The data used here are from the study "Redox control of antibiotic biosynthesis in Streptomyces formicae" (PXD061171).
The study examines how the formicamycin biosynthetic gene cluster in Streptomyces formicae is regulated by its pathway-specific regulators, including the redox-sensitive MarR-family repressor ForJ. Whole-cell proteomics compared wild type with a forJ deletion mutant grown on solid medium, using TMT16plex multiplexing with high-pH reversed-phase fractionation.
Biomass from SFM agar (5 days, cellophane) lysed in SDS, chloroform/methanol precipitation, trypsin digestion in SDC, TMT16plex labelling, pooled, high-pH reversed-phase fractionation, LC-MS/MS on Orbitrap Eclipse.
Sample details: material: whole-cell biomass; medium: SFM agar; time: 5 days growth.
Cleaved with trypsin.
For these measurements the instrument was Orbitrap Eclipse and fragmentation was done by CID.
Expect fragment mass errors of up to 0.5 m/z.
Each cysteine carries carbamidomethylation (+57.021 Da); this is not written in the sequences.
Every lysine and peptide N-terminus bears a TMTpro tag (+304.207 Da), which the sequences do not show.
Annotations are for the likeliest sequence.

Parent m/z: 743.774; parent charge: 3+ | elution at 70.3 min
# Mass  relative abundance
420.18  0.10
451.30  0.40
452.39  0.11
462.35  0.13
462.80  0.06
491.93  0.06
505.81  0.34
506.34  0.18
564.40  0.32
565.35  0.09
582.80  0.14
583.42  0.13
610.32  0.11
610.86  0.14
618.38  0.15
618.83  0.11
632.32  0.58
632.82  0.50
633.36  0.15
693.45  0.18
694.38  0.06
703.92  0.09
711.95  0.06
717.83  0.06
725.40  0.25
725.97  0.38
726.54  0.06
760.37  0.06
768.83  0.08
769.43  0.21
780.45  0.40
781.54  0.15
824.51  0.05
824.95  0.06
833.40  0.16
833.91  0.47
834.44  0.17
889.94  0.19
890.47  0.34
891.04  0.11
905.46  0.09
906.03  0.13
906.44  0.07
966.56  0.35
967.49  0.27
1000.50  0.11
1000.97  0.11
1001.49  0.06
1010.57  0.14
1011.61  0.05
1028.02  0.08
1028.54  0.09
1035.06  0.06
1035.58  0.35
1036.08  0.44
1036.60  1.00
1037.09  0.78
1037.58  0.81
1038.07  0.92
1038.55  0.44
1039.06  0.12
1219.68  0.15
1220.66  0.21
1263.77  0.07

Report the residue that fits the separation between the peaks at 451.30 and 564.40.
The separation is 113.10, consistent with leucine or isoleucine (L/I) at residue mass 113.08.

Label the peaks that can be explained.
451.30 is y(1), 564.40 is y(2), 693.45 is y(3), 780.45 is y(4), 966.56 is y(5), 1219.68 is y(8), 610.32 is y(8)²⁺, 906.03 is y(11)²⁺, 420.18 is b(1), 462.35 is b(3)²⁺, 1010.57 is b(4), 505.81 is b(4)²⁺, 582.80 is b(6)²⁺, 1263.77 is b(7), 632.32 is b(7)²⁺, 725.40 is b(8)²⁺, 769.43 is b(9)²⁺, 833.91 is b(10)²⁺, 890.47 is b(11)²⁺, 834.44 is b(2)-H2O, 452.39 is y(1) iso1, 565.35 is y(2) iso1, 694.38 is y(3) iso1, 781.54 is y(4) iso1, 967.49 is y(5) iso1, 1011.61 is b(4) iso1

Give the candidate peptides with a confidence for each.
DKASPGVWSEIK
Reliability: 0.99